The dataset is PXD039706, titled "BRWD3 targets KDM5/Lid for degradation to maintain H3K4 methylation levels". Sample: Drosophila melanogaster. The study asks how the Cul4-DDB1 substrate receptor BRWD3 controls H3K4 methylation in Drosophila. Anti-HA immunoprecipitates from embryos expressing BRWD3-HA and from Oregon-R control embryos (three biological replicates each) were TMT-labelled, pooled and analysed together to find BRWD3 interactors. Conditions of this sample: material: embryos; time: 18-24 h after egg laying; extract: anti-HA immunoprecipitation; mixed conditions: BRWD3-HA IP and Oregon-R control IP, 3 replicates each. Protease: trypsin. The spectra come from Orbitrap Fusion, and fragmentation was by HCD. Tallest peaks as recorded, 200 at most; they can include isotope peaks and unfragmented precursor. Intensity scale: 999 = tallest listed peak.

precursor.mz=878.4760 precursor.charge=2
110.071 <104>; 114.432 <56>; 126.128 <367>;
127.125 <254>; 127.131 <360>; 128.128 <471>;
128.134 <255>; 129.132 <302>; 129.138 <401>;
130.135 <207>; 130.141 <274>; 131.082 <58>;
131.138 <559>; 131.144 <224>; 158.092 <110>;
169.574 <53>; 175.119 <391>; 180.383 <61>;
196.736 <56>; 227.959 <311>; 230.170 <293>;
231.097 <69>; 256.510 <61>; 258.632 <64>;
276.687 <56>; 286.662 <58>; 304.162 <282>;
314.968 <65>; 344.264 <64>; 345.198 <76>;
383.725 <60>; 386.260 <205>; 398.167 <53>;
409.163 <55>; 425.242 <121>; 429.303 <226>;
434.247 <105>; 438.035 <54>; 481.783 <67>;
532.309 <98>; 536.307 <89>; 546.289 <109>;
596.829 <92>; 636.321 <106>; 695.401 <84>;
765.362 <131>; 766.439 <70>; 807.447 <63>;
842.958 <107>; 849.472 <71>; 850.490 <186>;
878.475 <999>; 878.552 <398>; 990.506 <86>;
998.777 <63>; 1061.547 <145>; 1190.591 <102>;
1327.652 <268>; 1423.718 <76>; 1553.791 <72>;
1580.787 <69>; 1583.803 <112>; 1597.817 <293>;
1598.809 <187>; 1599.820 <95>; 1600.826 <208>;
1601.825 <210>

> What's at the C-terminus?
R, that is, arginine.

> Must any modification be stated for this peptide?
Yes, this peptide has a TMT 6/10/11-plex tag on K2.

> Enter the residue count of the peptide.
13 residues.

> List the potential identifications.
1) AK(+229.16)HEATITELEER, 0.99

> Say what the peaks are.
175.119  y1
304.162  y2
546.289  y4
990.506  y8
1061.547  y9
1190.591  y10
1327.652  y11
842.958  y12++
429.303  b2
695.401  b4
766.439  b5
434.247  b6++
158.092  y1-NH3
849.472  b6-H2O
425.242  b6-H2O++
481.783  b7-H2O++
532.309  b8-H2O++
596.829  b9-H2O++
878.475  precursor++
231.097  internal TE
110.071  imm. H
230.170  tag ion
126.128  reporter
127.125  reporter
127.131  reporter
128.128  reporter
128.134  reporter
129.132  reporter
129.138  reporter
130.135  reporter
130.141  reporter
131.138  reporter
131.144  reporter

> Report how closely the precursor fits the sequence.
Referenced to the computed m/z of 878.4756, the error is +0.5 ppm.

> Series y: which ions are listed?
y1, y2, y4, y8, y9, y10, y11 and y12.